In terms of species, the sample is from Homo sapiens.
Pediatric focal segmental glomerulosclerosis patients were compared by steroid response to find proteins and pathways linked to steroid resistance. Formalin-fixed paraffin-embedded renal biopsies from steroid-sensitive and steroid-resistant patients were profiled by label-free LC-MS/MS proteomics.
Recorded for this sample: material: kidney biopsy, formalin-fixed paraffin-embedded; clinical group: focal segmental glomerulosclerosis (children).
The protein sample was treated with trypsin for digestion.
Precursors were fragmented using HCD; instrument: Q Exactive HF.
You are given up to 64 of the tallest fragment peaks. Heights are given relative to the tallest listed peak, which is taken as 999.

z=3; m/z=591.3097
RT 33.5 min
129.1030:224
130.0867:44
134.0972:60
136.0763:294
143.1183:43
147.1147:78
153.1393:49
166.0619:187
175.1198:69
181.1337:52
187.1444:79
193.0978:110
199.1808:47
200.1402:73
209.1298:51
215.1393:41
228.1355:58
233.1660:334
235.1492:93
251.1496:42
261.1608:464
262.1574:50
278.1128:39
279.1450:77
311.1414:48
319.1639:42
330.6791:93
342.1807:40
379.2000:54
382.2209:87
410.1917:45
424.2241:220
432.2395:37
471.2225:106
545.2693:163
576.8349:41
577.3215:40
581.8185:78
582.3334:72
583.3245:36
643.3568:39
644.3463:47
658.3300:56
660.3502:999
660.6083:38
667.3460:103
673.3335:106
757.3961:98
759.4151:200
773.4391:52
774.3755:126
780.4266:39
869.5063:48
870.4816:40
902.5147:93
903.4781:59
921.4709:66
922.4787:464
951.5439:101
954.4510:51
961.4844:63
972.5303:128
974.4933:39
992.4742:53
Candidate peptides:
* (cam)-VANEPVLAFTQGSPER (confidence 0.70)
* anything else (confidence 0.30)
Precursor neutral mass: 1770.907 Da
Explained peaks:
129.10: a1
175.12: y1
200.14: a2
228.14: b2
342.18: b3
471.22: b4
545.27: y5
667.35: b6
673.33: y6
774.38: y7
780.43: b7
992.47: y9